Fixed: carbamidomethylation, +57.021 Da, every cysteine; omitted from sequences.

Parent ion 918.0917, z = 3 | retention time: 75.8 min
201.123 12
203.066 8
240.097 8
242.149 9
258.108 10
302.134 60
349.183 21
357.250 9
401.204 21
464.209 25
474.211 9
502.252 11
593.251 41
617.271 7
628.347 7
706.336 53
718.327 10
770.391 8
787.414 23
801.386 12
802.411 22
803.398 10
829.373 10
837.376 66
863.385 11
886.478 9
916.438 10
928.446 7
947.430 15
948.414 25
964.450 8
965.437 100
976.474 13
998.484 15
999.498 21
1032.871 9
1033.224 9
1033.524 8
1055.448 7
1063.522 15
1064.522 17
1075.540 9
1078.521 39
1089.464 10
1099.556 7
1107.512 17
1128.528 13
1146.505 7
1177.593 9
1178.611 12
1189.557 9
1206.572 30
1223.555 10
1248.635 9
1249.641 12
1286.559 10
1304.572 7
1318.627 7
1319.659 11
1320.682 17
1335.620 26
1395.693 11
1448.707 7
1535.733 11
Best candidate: SDVVTDTQNEQSLEQIQMLEDSSR
Chance of being right: 99%
Modifications: none | Calculated mass: 2751.2505 Da | Mass error: +1.0 ppm | Bonds covered: 18 of 23 | Precursor neutral mass: 2751.253 Da
Labelled peaks: y8 = 965.437 | y7 = 837.376 | b3 = 302.134 | y6 = 706.336 | y5 = 593.251 | y9 = 1078.521 | y10 = 1206.572 | y11 = 1335.620 | y8-17 = 948.414 | y4 = 464.209 | y3 = 349.183 | b4 = 401.204 | y8-18 = 947.430 | internal-VT = 201.123 | b5 = 502.252 | y13 = 1535.733 | b10 = 1089.464 | b12-18 = 1286.559 | b7 = 718.327 | internal-EQ = 258.108 | y10-17 = 1189.557 | internal-QI = 242.149 | y8-18^2 = 474.211 | internal-EQ-18 = 240.097 | b2 = 203.066 | y12 = 1448.707 | b6 = 617.271 | b12 = 1304.572

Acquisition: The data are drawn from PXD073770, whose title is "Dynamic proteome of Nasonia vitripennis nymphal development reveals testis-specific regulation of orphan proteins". This sample is of Nasonia vitripennis origin. Proteolysis was carried out with trypsin. Note that the instrument was Q Exactive HF.